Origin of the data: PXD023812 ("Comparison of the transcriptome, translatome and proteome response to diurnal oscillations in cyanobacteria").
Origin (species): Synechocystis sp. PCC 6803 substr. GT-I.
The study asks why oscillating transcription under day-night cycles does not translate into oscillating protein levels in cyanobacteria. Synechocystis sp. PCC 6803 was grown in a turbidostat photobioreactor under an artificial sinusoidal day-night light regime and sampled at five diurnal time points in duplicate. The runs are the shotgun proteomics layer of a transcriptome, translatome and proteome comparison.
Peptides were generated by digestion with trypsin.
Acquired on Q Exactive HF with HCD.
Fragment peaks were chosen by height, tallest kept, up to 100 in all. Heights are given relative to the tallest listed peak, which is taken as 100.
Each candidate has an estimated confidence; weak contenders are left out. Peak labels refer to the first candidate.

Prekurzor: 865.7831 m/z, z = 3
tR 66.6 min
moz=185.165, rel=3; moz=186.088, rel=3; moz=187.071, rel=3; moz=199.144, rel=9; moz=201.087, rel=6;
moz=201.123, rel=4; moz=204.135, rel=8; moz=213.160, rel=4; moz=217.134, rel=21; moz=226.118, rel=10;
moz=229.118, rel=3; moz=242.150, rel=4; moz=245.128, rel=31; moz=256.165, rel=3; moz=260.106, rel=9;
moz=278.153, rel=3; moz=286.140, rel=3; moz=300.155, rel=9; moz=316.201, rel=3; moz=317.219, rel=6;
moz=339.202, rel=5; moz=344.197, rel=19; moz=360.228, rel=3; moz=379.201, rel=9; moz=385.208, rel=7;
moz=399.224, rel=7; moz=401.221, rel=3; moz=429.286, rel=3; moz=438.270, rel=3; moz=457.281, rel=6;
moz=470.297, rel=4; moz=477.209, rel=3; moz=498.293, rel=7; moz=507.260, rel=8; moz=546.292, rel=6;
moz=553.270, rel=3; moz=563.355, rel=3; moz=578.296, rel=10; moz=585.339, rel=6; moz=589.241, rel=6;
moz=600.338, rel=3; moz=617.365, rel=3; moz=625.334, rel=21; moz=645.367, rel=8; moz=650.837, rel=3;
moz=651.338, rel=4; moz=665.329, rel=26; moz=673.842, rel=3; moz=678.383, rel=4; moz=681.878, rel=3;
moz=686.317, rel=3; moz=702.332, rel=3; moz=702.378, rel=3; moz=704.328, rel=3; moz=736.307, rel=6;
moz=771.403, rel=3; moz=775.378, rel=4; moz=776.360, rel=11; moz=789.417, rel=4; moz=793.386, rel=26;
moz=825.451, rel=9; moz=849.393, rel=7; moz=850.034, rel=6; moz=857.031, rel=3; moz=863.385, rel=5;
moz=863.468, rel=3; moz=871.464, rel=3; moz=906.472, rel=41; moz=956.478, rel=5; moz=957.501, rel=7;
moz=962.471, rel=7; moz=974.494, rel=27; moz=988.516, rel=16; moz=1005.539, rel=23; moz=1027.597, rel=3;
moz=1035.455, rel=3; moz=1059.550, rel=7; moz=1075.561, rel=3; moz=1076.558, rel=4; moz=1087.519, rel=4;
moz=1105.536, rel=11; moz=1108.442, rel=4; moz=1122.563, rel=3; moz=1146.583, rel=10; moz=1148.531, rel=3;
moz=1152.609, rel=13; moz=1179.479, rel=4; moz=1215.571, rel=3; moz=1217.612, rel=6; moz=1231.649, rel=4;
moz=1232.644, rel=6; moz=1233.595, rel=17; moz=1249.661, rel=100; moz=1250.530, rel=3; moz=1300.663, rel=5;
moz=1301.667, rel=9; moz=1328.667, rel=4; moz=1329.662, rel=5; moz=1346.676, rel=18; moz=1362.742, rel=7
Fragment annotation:
y2 +MK 278.15
y3 +T 379.20
y4 +Q 507.26
y5 +A 578.30
y6 +S 665.33
y7 +Q 793.39
y8 +L 906.47
y9 +V 1005.54
y10 +F 1152.61
y11 +P 1249.66
y11++ 625.33
y12 +L 1362.74
y12++ 681.88
b2 +VV 199.14
b3 +G 256.17
b4 +E 385.21
b5 +L 498.29
b6 +F 645.37
b7 +G 702.38
b8 +S 789.42
b10 +GQ 974.49
b11 +M 1105.54
b12 +Q 1233.60
b13 +L 1346.68
y4-H2O++ 245.13
y7-H2O 775.38
y7-NH3 776.36
y9-NH3 988.52
y11-H2O 1231.65
y11-NH3 1232.64
b8-H2O 771.40
b10-H2O 956.48
b11-H2O 1087.52
b13-H2O 1328.67
b13-NH3 1329.66
a5 470.30
a6 617.37
int VL-CO 185.17
int GQ 186.09
int GE 187.07
int VL 213.16
int QL 242.15
int QM 260.11
int VGE 286.14
int QLP 339.20
int PFV 344.20
int FVL 360.23
int VGEL 399.22
int LPFV 457.28
int PFVLQ 585.34
Proposed peptide: VVGELFGSGQMQLPFVLQSAQTMK 99%
Molecular formula: C116H187N29O34S2 | Theoretical neutral mass: 2594.3237 Da | Precursor mass error: +1.5 ppm | Bond coverage: 20 of 23 | Protein: Methionine synthase (metH, Q55786) | Order not fixed by the main ion series: G9-Q10, M23-K24
Further peaks fit a co-eluting peptide: EVASGLM(ox)SSDDAAEASAYFDFVIGK [z=3] - y2 204.14, b2 229.12, b3 300.16, y3 317.22, y5 563.36, y6 678.38, b7 704.33, y7 825.45, y9 1059.55, b11 1108.44, y10 1146.58, b12 1179.48